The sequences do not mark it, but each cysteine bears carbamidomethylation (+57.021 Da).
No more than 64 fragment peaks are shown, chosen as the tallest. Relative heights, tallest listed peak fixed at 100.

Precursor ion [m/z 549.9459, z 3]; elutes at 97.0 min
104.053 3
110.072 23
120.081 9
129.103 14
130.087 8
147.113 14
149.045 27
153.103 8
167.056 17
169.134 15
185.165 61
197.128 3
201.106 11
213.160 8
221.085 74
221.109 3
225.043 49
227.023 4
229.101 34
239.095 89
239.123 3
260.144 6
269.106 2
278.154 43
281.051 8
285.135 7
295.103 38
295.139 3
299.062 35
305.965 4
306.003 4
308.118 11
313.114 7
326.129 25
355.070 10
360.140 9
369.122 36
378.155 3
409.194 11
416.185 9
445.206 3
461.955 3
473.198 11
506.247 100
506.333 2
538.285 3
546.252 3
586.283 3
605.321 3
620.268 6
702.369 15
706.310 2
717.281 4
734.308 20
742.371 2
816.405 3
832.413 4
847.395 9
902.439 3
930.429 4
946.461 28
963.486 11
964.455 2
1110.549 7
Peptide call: VIGMHFFNPVPMMK - 99%
Chemical formula: C77H118N18O16S3
Mass error: +1.4 ppm
Bonds covered: 10 of 13
Protein match: 3-hydroxybutyryl-CoA dehydrogenase (hbd, P45364)
Species: Clostridioides difficile
Measured neutral mass: 1646.816 Da
Residues the ladder does not order: V1-I2, G3-H5
Fragment matches:
104.05 immonium M
110.07 immonium H
120.08 immonium F
129.10 y1-H2O
130.09 y1-NH3
147.11 y1
185.17 a2
213.16 b2
260.14 y2-H2O
278.15 y2
326.13 internal-GMH
360.14 internal-PMM
409.19 y3
473.20 internal-GMHF
506.25 y4
538.29 b5
605.32 y5
702.37 y6
816.41 y7
832.41 b7
946.46 b8
963.49 y8
1110.55 y9

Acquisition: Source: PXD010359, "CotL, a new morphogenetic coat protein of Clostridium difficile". Organism of origin: Clostridioides difficile 630. Recorded for this sample: strain: 630; material: spores; extract: total spore proteins, urea 8 M. The digesting enzyme was trypsin. These are HCD spectra acquired on Q Exactive HF.